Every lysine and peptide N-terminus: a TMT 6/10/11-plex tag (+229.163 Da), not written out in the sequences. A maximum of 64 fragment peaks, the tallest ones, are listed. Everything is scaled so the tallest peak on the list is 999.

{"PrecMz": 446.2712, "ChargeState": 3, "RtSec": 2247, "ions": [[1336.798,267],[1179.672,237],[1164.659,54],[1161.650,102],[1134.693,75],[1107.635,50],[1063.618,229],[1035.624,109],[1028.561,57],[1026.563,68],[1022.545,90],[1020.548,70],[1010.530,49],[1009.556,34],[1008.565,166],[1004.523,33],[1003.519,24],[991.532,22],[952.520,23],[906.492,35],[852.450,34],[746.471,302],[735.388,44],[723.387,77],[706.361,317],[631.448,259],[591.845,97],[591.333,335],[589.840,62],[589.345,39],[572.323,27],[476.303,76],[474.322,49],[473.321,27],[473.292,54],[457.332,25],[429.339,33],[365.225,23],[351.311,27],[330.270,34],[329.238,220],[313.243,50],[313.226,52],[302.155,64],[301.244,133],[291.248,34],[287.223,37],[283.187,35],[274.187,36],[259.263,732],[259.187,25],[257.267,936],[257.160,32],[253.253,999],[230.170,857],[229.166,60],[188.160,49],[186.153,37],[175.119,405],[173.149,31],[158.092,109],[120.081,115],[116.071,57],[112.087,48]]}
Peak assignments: 175.119 is y1+, 274.187 is y2+, 631.448 is y3+, 746.471 is y4+, 1008.565 is y6+, 329.238 is b1+, 476.303 is b2+, 591.333 is b3+, 706.361 is b4+, 1063.618 is b5+, 158.092 is y1-NH3+, 257.160 is y2-NH3+, 365.225 is y4-NH3++, 991.532 is y6-NH3+, 301.244 is a1+, 1035.624 is a5+, 1336.798 is p+, 735.388 is internal-FDDK, 112.087 is immonium R-NH3, 120.081 is immonium F, 230.170 is whole tag
Best hit: VFDDKVR
Reliability: firm
Competing matches: none found
Mods: only the fixed ones | Share of listed intensity explained: 46% | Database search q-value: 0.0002 | Measured neutral mass: 1335.792 Da | Residues the ladder does not order: none

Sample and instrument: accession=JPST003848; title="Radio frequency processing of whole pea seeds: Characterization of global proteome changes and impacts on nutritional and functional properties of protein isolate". The sample originates from Lathyrus oleraceus subsp. oleraceus. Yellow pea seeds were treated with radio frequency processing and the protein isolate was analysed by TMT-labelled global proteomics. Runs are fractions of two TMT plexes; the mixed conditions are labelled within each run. Sample details: material: seed protein isolate. Proteolysis: trypsin. Which instrument? Q Exactive.